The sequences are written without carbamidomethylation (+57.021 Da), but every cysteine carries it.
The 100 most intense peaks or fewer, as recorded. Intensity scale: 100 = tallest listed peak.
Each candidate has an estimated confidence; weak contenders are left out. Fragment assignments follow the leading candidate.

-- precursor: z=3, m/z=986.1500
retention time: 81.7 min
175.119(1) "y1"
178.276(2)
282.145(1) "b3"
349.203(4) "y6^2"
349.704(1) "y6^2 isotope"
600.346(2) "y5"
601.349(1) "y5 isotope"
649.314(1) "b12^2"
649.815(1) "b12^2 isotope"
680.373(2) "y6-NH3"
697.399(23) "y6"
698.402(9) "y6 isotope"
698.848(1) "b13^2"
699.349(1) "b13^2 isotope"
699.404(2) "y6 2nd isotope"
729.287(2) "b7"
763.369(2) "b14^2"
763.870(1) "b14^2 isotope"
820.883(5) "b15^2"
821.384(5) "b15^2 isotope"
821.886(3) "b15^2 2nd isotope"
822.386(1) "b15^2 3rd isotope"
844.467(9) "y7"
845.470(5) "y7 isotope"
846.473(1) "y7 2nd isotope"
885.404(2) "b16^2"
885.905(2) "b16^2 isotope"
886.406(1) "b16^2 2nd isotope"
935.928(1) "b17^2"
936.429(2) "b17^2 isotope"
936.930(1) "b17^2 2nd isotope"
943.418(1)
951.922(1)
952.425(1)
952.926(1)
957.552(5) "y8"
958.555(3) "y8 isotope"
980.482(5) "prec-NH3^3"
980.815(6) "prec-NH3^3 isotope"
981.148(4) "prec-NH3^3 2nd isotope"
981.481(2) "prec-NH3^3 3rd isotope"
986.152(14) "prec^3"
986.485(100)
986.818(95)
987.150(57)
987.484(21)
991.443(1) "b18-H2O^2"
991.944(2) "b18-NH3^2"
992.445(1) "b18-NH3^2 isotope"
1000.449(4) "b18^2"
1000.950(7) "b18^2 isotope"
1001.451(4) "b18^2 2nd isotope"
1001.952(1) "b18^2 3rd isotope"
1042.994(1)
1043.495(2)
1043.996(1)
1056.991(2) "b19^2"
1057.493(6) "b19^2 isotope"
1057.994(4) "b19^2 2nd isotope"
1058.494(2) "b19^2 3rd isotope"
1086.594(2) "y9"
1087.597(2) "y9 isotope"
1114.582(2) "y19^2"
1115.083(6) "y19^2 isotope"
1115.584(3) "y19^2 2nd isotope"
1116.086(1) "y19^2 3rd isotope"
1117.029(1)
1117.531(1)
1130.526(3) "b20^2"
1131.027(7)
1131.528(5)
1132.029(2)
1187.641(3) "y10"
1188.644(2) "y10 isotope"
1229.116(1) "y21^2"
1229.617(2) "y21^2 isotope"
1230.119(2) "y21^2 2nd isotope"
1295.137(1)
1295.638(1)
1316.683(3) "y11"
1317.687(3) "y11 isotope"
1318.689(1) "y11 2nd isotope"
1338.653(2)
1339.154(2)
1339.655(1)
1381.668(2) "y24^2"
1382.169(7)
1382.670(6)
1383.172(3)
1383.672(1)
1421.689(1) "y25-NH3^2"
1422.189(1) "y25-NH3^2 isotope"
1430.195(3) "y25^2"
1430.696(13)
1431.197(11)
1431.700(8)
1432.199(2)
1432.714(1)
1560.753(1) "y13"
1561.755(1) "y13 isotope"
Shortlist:
1. PPSSMNDALREVVEDETELFPPNLTR (99%)
Mods: none; Theoretical neutral mass: 2955.4284 Da; Mass error: -0.1 ppm; Explained intensity: 37%; Bonds covered: 16 of 25; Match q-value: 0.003; Protein's organism: Saccharomyces cerevisiae; Measured neutral mass: 2955.428 Da

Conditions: The sample is from Saccharomyces cerevisiae. The sample: run type: fraction series; material: purified MCM2-7 double hexamer-Sld3/Sld7 protein complex; treatment: BS3 crosslinking; dose: 5 mM BS3; extract: tryptic peptides, size exclusion enriched crosslinked peptides; fraction: SEC fraction 7. The proteins had been digested by trypsin. The mass spectrometer was Orbitrap Fusion Lumos.